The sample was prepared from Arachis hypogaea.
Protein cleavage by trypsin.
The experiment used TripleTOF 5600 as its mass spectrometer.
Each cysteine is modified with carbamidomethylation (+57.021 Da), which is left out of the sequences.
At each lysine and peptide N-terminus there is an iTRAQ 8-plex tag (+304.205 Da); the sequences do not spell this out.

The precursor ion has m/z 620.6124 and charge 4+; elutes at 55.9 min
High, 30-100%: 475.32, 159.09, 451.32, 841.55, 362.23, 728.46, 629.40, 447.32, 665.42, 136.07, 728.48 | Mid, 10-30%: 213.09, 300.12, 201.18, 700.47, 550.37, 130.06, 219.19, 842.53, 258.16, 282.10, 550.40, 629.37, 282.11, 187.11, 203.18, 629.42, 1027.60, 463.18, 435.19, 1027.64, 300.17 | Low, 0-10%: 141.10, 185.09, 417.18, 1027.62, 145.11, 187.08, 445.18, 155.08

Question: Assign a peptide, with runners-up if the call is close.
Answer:
- GLPGVLWVLPDSYIDVK [0.99]

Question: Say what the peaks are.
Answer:
475.32 → b2
159.09 → immonium W
451.32 → y1
841.55 → b6
362.23 → b1
728.46 → b5
629.40 → b4
447.32 → a2
136.07 → immonium Y
213.09 → int PD
300.12 → int PDS
463.18 → int PDSY
300.17 → int LW
1027.62 → b7
155.08 → int PG

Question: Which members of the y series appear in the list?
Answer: y1.

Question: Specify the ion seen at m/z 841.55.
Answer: Ion b6 is the peak at m/z 841.55: the first 6 residues (GLPGVL), charge 1+.